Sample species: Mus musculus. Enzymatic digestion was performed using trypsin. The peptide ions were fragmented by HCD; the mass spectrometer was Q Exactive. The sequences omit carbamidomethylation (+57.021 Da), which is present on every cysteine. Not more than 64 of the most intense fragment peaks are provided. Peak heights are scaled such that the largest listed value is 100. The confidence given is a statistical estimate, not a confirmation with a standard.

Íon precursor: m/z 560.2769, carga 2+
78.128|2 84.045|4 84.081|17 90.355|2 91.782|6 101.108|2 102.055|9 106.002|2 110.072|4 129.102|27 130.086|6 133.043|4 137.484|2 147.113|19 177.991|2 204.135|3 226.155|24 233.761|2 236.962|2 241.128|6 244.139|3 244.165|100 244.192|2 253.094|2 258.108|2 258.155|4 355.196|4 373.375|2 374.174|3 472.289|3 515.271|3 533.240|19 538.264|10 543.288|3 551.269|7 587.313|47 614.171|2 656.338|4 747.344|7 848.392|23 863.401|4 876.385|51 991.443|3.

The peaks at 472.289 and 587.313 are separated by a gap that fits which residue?
Gap 115.024: aspartate (D), residue mass 115.027.

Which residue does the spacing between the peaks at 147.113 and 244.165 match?
The two peaks differ by 97.052; this matches proline (P), residue mass 97.053.

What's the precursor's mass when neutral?
The value is 1118.539 Da, the product of (m/z − 1.00728) and 2.

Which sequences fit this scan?
#1 TRTLDCEPK (0.99)

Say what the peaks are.
- E-H2O immonium, 84.045
- K-NH3 immonium, 84.081
- K immonium, 101.108
- E immonium, 102.055
- y1-H2O, 129.102
- y1-NH3, 130.086
- C(cam) immonium, 133.043
- y1, 147.113
- y2-H2O, 226.155
- b2-NH3, 241.128
- y2, 244.165
- b2, 258.155
- y3-H2O, 355.196
- b6++, 374.174
- b4, 472.289
- y4, 533.240
- p-H2O++, 551.269
- b5, 587.313
- b6, 747.344
- a7, 848.392
- b7, 876.385

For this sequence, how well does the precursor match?
theoretical_mz=560.2768; error=+0.2 ppm.

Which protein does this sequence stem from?
Glutamine synthetase (Glul, P15105), residues 44 to 52.